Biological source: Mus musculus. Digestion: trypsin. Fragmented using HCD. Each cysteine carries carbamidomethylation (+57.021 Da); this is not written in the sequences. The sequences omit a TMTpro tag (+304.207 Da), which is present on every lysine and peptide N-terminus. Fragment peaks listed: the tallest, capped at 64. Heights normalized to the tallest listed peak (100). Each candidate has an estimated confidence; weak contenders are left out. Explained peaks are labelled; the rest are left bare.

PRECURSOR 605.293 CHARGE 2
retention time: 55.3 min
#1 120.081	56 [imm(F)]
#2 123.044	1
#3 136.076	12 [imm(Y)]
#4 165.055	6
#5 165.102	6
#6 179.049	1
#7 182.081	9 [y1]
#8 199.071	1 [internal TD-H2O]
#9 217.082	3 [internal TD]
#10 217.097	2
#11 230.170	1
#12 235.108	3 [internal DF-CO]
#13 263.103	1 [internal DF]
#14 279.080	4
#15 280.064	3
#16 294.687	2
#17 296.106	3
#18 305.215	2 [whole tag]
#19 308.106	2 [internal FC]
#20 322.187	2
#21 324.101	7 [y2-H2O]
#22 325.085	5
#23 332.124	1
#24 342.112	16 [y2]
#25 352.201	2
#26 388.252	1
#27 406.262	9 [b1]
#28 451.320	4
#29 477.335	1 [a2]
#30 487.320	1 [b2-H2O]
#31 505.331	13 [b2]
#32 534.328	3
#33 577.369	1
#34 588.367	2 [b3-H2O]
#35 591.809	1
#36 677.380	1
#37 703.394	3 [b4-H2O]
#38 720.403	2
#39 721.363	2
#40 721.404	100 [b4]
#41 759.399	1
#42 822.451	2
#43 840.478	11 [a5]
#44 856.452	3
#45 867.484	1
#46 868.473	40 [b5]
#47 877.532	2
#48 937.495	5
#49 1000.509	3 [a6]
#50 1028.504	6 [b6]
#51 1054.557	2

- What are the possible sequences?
  1. TVTDFCY (98%)

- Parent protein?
  Protein SCAI (Scai, Q8C8N2), residues 58 to 64.

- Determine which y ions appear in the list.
  y1 and y2.